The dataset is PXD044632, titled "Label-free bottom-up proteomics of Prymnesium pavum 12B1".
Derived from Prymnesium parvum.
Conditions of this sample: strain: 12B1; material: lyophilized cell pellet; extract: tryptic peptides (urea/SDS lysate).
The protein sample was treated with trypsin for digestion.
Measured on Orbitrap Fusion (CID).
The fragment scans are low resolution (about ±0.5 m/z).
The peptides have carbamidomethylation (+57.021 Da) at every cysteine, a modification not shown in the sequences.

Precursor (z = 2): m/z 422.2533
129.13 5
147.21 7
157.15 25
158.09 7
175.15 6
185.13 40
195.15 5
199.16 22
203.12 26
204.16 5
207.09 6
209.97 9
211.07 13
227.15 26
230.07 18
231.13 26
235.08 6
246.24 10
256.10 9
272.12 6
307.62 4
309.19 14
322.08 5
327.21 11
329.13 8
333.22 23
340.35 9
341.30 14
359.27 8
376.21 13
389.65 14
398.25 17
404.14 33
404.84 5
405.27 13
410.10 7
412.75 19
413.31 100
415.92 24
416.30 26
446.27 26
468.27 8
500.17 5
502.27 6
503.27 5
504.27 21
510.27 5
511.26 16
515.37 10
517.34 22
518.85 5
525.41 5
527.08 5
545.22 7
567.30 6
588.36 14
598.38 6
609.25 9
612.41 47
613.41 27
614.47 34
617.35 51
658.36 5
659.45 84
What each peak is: a2 or y1-18 157.15 | y1 175.15 | b2 185.13 | y2 246.24 | b3 256.10 | b4-18 309.19 | b4 327.21 | y3 333.22 | b5 398.25 | p-18^2+ 413.31 | y4 446.27 | b6 511.26 | y5 517.34 | y6 588.36 | b7 598.38 | y7 659.45
Shortlist:
#1 AIAAAISAR [0.99]
Formula: C36H66N12O11
Error: -6.3 ppm
Share of listed intensity explained: 40%
Bonds covered: 7 of 8
Source protein: Guanylate kinase-like domain-containing protein (AB1Y20_013021, A0AB34IK85)
Residues: 229-237
Species: Prymnesium parvum
Measured neutral mass: 842.492 Da
Order taken from the database: A1-I2